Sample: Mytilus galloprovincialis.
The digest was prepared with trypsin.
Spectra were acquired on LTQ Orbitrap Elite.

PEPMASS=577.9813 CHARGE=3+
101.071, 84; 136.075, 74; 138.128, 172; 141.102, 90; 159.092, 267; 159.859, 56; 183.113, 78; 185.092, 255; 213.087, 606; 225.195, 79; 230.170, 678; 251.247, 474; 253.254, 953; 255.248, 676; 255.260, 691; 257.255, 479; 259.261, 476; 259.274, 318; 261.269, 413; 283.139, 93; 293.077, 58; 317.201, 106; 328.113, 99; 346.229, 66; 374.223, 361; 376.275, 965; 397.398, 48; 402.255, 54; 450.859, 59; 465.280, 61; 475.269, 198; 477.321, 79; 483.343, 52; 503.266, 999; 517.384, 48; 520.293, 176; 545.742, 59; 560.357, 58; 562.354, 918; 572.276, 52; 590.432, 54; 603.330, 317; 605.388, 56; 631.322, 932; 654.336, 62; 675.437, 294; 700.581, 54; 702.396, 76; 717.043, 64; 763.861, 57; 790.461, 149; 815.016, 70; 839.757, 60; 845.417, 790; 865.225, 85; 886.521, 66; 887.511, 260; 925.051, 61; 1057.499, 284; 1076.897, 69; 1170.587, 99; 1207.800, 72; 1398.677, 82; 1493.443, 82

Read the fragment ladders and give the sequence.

The precursor sits at m/z 577.9813 with charge 3+, so the neutral mass is 1730.922 Da.

The y series goes from the C-terminus, and its starting value is water plus a proton (19.018):
y1 376.275: +357.257 = K(+229.16)
y2 562.354: +186.079 = W
y3 675.437: +113.083 = L/I
y4 790.461: +115.024 = D
y5 887.511: +97.050 = P
Interval from the last y ion to the full peptide (MH+): 844.42 = a stretch of undetermined residues

b series, N-terminal end first, starting from the mass of a proton (1.007):
b1 317.201: +316.194 = S with the terminal +229.16
b2 374.223: +57.022 = G
b3 503.266: +129.043 = E
b4 631.322: +128.056 = Q
b6 845.417: +214.095 = a gap that fits D + V (order open)
b8 1057.499: +212.082 = a gap that fits D + P (order open)
b9 1170.587: +113.088 = L/I
Gap from the last b ion to MH+ - H2O: 543.33 = a gap that fits K(+229.16) + W (order open)

The steps fix (+229.16)-SGEQ<gap 214.095>PDLWK(+229.16), where a mass stands for residues that they leave open. Each L may be isoleucine.

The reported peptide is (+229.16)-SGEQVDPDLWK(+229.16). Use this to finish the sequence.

VD weighs 214.095, for the gap of 214.095.
The whole peptide comes to 1730.924 Da, against 1730.922 measured.

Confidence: high
What each peak is:
- 503.266: b3
- 376.275: y1
- 631.322: b4
- 562.354: y2
- 845.417: b6
- 230.170: cleaved tag
- 213.087: DP internal
- 374.223: b2
- 603.330: a4
- 675.437: y3
- 1057.499: b8
- 159.092: immonium W
- 887.511: y5
- 185.092: DP-CO internal
- 475.269: a3
- 790.461: y4
- 317.201: b1
- 1170.587: b9
- 328.113: DPD internal
- 101.071: immonium Q
- 346.229: a2